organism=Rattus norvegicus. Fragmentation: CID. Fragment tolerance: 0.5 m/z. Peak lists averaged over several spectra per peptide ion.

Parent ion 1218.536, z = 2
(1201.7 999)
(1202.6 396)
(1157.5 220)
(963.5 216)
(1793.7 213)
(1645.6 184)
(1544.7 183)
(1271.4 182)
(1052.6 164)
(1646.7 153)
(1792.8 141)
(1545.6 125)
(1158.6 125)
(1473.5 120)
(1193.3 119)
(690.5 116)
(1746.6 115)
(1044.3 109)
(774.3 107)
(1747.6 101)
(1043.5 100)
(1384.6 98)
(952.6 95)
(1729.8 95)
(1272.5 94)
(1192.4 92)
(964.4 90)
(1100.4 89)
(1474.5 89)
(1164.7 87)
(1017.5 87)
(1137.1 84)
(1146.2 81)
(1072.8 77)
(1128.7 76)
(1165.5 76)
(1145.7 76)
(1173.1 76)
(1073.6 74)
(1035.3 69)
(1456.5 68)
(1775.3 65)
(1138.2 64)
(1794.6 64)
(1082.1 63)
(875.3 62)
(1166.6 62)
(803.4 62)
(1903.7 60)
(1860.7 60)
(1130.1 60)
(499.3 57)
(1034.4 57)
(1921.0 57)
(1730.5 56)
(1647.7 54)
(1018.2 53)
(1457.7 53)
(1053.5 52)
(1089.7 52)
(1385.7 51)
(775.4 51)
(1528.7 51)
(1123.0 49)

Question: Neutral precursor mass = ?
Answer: A neutral mass of 2435.057 Da follows from (m/z − 1.00728) × 2.

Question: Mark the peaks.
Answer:
b4-NH3	499.3
y5	690.5
b6-NH3	774.3
b6-NH3 isotope	775.4
y6	803.4
b7-NH3	875.3
y7	963.5
y7 isotope	964.4
y16++	1017.5
b8-H2O	1034.4
b8-NH3	1035.3
b8 or b17++	1052.6
y8	1100.4
y9	1157.5
y9 isotope	1158.6
y10	1271.4
y10 isotope	1272.5
y11	1384.6
y11 isotope	1385.7
b12-NH3	1456.5
b12-NH3 isotope	1457.7
b12	1473.5
b12 isotope	1474.5
y12	1544.7
y12 isotope	1545.6
y13	1645.6
y13 isotope	1646.7
b14-NH3	1729.8
b14	1746.6
b14 isotope	1747.6
y14	1792.8
b15	1860.7
y15-NH3	1903.7
y15	1921.0

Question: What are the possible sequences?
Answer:
* C(+57.02)NQLQFTC(+57.02)LNGHC(+57.02)INQDWK (99%)

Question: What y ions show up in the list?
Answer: y5, y6, y7, y8, y9, y10, y11, y12, y13, y14, y15 and y16.

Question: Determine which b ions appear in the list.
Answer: b12, b14 and b15.

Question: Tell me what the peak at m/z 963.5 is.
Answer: m/z 963.5 = y7; the last 7 residues (CINQDWK), charge 1+.